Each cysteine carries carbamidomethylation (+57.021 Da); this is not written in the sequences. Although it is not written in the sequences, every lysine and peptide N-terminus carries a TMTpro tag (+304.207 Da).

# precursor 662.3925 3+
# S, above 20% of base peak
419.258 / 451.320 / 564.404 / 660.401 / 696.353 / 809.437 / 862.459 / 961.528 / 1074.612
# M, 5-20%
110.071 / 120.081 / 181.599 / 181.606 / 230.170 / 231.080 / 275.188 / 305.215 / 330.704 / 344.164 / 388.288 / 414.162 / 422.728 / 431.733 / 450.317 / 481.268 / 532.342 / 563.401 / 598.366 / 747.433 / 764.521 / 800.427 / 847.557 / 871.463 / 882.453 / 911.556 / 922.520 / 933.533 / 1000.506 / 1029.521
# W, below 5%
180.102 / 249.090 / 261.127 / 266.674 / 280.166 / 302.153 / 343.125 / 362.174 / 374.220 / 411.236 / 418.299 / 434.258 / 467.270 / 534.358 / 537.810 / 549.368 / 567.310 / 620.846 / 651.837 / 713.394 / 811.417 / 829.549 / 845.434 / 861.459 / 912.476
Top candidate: NLQSDVLM[Oxidation]TVIK [high]
Modified residues: oxidation on M8
Elemental formula: C75[13C]14H155N17[15N]4O26S
Precursor mass error: +1.6 ppm
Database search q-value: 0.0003
Source protein: ATP-dependent DNA/RNA helicase DHX36 (Dhx36, Q8VHK9)
Protein positions: 333-344
Order not shown by the fragments: T9-V10
Matched peaks: {"y(1)": 451.320, "y(2)": 564.404, "y(4)": 764.521, "y(5)": 911.556, "b(1)": 419.258, "b(2)": 532.342, "b(3)": 660.401, "b(4)": 747.433, "b(5)": 862.459, "b(6)": 961.528, "b(7)": 1074.612, "y(5)-64": 847.557, "b(5)-17": 845.434, "a(6)": 933.533, "int M[Oxidation]T-18": 231.080, "int M[Oxidation]T": 249.090, "int LM[Oxidation]": 261.127, "int LM[Oxidation]T-18": 344.164, "int LM[Oxidation]T": 362.174, "cleaved tag": 305.215}

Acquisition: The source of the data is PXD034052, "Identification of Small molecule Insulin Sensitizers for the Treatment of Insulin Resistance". Sample species: Mus musculus. The study develops a luminescence-based high-throughput assay for GLUT4 translocation and identifies a small-molecule insulin sensitizer that acts through Unc119 proteins, independently of PPAR. Proteomics samples were TMTpro 16-plex labelled, pooled and fractionated, so each run holds a mix of conditions. Sample details: multiplex: pooled TMTpro-16plex channels of mixed experimental conditions. The protease here was trypsin. The spectra come from Orbitrap Eclipse, and fragmentation was by HCD.